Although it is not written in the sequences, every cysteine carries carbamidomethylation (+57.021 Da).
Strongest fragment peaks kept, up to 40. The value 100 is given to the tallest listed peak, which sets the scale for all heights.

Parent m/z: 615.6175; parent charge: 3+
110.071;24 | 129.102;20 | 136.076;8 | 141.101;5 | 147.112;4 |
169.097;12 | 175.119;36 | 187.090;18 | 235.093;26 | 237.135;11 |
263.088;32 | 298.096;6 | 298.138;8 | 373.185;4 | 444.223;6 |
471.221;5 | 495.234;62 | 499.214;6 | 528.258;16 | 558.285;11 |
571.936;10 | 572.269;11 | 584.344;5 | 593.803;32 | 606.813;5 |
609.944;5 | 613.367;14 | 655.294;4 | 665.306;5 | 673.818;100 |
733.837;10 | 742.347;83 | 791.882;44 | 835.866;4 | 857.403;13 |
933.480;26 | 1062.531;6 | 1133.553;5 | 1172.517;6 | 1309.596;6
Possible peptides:
- MMVHCAGCERPILDR (very strong, 99%)
Modified residues: only the fixed ones
Precursor error: -0.4 ppm
Cleavages seen: 8 of 14
Ions assigned: 110.071 imm H, 175.119 y1, 235.093 a2, 237.135 int. VH, 263.088 b2, 298.096 int. HC, 471.221 a4, 495.234 y12^3, 499.214 b4, 528.258 y13^3, 558.285 y9^2, 571.936 y14^3, 572.269 y14^3 isotope, 593.803 y10^2, 609.944 precursor-17^3, 613.367 y5, 665.306 y11-17^2, 673.818 y11^2, 733.837 y12-17^2, 742.347 y12^2, 791.882 y13^2, 835.866 b14^2, 857.403 y14^2

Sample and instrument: Sample details: run type: standard. The spectra were recorded with HCD fragmentation. No biological sample was used; the peptides were synthesised.